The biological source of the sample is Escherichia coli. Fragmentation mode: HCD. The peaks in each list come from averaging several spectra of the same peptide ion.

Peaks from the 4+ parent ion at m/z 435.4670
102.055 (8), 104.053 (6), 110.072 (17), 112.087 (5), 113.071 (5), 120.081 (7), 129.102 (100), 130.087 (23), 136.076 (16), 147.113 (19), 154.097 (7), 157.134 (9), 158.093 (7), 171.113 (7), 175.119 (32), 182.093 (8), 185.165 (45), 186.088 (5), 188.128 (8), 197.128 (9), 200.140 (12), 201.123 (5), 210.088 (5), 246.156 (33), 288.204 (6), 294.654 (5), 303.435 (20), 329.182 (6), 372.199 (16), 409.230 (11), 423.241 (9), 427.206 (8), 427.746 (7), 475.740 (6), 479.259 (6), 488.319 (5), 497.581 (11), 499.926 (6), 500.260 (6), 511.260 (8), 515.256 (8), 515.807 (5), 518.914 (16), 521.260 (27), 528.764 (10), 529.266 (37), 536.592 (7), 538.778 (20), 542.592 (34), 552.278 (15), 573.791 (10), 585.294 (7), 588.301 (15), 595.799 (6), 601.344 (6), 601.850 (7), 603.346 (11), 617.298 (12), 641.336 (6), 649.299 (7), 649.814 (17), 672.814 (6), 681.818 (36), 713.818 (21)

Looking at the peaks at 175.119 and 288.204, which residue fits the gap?
Observed difference: 113.085. Matching residue: leucine or isoleucine (L/I). Residue mass: 113.084.

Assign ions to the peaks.
immonium E = 102.055, immonium M = 104.053, immonium R-NH3 = 112.087, a2 = 157.134, y1-NH3 = 158.093, y1 = 175.119, y2 = 288.204, y7++ = 475.740, y8-CH4SO++ = 479.259, y8++ = 511.260, y12+++ = 518.914, y13+++ = 542.592, y10-CH4SO++ = 617.298, y10++ = 649.299, y11-CH4SO++ = 681.818, y11++ = 713.818

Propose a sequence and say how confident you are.
IAKEEM(ox)ATEM(ox)ERLR
Match confidence: 99%